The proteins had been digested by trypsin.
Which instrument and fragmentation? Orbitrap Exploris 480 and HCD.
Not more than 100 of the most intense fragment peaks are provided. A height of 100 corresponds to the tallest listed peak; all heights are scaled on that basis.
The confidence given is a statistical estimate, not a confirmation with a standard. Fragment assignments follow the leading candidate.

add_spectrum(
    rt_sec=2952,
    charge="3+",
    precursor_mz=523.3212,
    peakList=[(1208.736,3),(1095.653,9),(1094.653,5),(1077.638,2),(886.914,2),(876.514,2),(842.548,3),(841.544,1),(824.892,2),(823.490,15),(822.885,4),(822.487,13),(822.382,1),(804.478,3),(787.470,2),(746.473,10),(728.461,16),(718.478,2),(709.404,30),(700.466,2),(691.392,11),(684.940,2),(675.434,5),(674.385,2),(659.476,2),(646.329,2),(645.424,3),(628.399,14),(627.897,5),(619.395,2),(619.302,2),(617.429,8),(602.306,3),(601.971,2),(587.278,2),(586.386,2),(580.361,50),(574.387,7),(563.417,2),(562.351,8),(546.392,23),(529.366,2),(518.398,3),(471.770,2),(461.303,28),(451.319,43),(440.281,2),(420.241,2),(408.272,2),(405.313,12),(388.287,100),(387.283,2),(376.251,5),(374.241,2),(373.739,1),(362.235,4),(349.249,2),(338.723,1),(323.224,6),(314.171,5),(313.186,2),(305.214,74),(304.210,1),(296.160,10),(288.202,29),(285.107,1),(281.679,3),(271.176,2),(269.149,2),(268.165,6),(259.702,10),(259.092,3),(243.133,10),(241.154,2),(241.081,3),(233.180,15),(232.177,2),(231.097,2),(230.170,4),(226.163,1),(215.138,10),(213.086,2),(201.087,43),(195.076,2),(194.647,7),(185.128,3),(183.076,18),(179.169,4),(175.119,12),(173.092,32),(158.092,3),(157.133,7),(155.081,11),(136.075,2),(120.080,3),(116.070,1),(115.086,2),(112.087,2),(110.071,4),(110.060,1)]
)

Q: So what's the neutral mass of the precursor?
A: The m/z less the proton mass (1.00728), all multiplied by 3, is 1566.942 Da.

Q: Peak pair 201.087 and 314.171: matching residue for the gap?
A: They sit 113.084 apart, and that matches leucine or isoleucine (L/I) (residue mass 113.084).

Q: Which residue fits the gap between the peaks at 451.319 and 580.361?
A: The two peaks differ by 129.042; this matches glutamate (E), residue mass 129.043.

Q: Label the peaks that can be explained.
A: 451.319 y1+ +K(tmtpro); 226.163 y1++; 580.361 y2+ +E; 709.404 y3+ +E; 822.487 y4+ +L; 627.897 y5++ +K(tmtpro); 201.087 b2+ +EA; 314.171 b3+ +L; 746.473 b4+ +K(tmtpro); 373.739 b4++; 562.351 y2-H2O+; 281.679 y2-H2O++; 691.392 y3-H2O+; 804.478 y4-H2O+; 675.434 y6-H2O++; 183.076 b2-H2O+; 296.160 b3-H2O+; 728.461 b4-H2O+; 841.544 b5-H2O+; 173.092 a2+; 718.478 a4+; 617.429 internal ALK(tmtpro); 659.476 internal LK(tmtpro)L; 305.214 cleaved tag

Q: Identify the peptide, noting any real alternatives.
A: EALK(tmtpro)LEEK(tmtpro) [very high, 99%]

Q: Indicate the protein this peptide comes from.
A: Complement C3 (C3, P01024), residues 1592 to 1599.

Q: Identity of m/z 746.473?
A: What appears at m/z 746.473 is b4+, namely the first 4 residues (EALK), charge 1+.

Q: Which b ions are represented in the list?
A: b2, b3 and b4.

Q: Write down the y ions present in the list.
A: y1, y2, y3, y4 and y5.